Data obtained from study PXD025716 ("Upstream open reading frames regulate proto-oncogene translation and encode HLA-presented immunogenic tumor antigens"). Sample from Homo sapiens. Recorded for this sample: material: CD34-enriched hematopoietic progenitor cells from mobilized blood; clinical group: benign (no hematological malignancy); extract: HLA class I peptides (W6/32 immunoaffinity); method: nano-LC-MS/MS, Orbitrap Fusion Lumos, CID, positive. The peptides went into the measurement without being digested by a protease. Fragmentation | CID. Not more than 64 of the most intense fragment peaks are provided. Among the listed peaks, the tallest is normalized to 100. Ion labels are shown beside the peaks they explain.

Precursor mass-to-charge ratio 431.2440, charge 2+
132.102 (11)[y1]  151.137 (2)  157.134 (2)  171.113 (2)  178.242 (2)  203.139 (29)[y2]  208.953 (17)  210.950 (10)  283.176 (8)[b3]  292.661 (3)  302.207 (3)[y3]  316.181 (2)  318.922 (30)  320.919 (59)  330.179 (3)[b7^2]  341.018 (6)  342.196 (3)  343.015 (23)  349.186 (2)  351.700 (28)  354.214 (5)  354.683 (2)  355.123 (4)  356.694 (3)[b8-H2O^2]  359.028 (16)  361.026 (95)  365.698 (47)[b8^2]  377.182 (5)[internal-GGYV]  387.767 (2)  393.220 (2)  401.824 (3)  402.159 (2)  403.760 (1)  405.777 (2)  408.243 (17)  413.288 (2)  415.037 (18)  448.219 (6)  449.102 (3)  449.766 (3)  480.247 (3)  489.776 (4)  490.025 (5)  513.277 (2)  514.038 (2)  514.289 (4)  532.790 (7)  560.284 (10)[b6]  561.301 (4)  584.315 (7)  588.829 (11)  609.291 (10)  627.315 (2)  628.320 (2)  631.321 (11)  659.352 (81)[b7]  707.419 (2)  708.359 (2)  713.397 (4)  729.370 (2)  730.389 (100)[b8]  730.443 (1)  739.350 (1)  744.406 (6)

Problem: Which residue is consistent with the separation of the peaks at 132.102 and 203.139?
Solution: The interval measures 71.037 and matches alanine (A), residue mass 71.037.

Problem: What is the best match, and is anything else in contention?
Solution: GPKGGYVAL
Estimated confidence: firm

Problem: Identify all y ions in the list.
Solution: y1, y2 and y3.

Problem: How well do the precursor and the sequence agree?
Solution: Calc. m/z 431.2451, error -2.5 ppm.